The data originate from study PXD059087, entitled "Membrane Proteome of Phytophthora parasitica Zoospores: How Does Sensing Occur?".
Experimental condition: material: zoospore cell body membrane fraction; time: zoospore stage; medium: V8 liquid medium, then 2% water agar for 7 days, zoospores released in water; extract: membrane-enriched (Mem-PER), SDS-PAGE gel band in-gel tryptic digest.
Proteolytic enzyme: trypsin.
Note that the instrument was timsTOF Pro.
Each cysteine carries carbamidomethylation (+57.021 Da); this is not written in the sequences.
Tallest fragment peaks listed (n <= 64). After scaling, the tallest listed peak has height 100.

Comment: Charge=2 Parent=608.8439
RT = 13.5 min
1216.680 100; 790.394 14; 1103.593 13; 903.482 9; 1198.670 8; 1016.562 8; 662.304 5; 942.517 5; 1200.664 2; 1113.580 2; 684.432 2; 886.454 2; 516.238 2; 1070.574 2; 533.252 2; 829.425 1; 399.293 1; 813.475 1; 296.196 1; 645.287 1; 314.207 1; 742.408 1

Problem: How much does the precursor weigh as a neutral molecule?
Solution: Result 1215.673 Da; calc: (m/z − 1.00728) × 2.

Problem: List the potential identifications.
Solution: LSLLKEEEQK
Confidence: 0.99

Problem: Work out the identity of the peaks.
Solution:
ion	m/z
precursor	1216.68
y6	790.39
y9	1103.59
y7	903.48
y8	1016.56
y5	662.30
b8	942.52
b6	684.43
y7-NH3	886.45
y4-NH3	516.24
b9	1070.57
y4	533.25
b7	813.48
b3-H2O	296.20
b3	314.21

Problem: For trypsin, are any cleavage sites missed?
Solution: 1 missed: after K5.

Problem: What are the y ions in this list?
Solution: y4, y5, y6, y7, y8 and y9.

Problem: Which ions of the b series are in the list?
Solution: b3, b6, b7, b8 and b9.